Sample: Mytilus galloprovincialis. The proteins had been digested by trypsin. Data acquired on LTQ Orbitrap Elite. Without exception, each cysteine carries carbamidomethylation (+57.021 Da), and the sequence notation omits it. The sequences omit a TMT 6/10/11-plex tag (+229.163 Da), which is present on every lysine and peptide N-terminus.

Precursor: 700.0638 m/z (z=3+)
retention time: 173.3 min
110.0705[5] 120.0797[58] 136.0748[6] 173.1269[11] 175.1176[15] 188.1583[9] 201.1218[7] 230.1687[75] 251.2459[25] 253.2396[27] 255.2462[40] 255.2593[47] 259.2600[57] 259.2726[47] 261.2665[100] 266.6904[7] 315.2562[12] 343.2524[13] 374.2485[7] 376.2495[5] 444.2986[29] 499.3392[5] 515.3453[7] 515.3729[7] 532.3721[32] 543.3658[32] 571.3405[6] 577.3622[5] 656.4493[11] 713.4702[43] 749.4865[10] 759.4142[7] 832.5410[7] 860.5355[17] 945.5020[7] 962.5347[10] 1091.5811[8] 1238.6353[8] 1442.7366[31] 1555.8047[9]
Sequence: LTVIGFFESVEDKR, confident
Elemental formula: C91[13C]8H158N20[15N]2O27 | Precursor mass error: -8.6 ppm | Matched intensity: 51% | Measured neutral mass: 2097.170 Da | Stretches of unproven order: S9-D12
Identified fragments:
mz,ion
175.1176,y1+ +R
532.3721,y2+ +K
266.6904,y2++
962.5347,y6+
1091.5811,y7+ +E
1442.7366,y10+ +GFF
343.2524,b1+ +L
444.2986,b2+ +T
543.3658,b3+ +V
656.4493,b4+ +I
713.4702,b5+ +G
860.5355,b6+ +F
515.3453,y2-NH3+
759.4142,y4-NH3+
315.2562,a1+
515.3729,a3+
832.5410,a6+
173.1269,int. TV-CO
201.1218,int. TV
120.0797,immonium F
230.1687,cleaved tag